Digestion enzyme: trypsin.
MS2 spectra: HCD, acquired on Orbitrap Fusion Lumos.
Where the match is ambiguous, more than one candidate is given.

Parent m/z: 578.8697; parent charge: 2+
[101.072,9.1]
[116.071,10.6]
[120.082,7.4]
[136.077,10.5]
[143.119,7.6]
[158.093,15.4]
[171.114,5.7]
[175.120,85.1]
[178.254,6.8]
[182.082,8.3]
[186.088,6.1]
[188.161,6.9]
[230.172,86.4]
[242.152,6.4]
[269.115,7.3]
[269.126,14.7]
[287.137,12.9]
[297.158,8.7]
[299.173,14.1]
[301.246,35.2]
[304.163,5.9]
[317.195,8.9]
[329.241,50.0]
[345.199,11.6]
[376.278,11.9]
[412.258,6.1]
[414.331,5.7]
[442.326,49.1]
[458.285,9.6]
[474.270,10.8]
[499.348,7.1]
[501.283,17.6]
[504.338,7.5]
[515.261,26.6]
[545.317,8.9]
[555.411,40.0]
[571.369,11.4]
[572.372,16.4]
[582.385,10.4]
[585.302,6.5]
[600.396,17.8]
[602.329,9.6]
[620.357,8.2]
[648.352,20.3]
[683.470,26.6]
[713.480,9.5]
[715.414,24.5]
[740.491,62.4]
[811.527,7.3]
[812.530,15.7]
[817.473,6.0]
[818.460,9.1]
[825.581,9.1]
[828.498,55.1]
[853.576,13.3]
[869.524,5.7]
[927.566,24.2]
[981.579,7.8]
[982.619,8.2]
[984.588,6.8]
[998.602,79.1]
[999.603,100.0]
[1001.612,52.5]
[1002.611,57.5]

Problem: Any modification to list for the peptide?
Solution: Yes, specifically a TMT 6/10/11-plex tag on the N-terminus.

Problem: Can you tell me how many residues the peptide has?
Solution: 8 residues long.

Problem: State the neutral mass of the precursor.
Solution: Result 1155.725 Da; calc: (m/z − 1.00728) × 2.

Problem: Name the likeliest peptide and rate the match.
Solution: (+229.16)-VILQGIER [99%]

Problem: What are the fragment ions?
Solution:
whole tag	230.17
y1+	175.12
b5+	740.49
y7+	828.50
b1+	329.24
b2+	442.33
b3+	555.41
a1+	301.25
b4+	683.47
y6+	715.41
y1-NH3+	158.09
internal LQG	299.17
b6+	853.58
y2-NH3+	287.14
y4+	474.27
y5+	602.33
imm. Q	101.07
a6+	825.58
b7+	982.62
y5-NH3+	585.30
internal ILQG	412.26
y2+	304.16
a2+	414.33

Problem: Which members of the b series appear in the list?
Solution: b1, b2, b3, b4, b5, b6 and b7.